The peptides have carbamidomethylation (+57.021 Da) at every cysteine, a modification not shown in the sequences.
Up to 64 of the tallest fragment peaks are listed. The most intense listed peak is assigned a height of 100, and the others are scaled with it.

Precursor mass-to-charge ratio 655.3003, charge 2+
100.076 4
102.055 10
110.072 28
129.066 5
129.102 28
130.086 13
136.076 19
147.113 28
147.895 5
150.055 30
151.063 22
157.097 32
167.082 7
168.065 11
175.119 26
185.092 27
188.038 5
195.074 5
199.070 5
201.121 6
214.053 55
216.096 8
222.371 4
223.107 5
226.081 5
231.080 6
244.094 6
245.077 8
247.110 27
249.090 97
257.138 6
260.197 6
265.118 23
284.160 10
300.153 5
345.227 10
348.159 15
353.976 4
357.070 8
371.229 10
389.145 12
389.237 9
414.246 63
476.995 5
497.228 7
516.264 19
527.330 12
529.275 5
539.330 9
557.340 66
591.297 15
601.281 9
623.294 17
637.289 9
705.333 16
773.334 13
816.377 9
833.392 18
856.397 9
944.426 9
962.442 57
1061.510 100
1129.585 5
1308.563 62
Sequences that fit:
  TM(+15.99)VEQNSDELK: 99%
Mods: oxidation on M2; Intensity explained: 39%; Backbone bonds with an ion: 7 of 10; Organism: Danio rerio; Residues whose order the peaks leave open: T1-M2, Q5-N6, S7-D8
Peaks accounted for: y1 147.113, y2 260.197, y3 389.237, y5 591.297, y7 833.392, y8 962.442, y9 1061.510, b2 249.090, b3 348.159, y1-H2O 129.102, y1-NH3 130.086, y3-H2O 371.229, y7-NH3 816.377, y8-H2O 944.426, b2-CH4SO 185.092, b2-H2O 231.080, b3-CH4SO 284.160, imm E 102.055

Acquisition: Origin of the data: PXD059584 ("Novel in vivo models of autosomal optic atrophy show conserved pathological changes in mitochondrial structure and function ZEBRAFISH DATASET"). Sample organism: Danio rerio. Conditions of this sample: material: larval heads. Digest: trypsin. MS instrument: Q Exactive. Peaks come from MaxQuant's processed lists, in which most multiply charged fragments are given as 1+.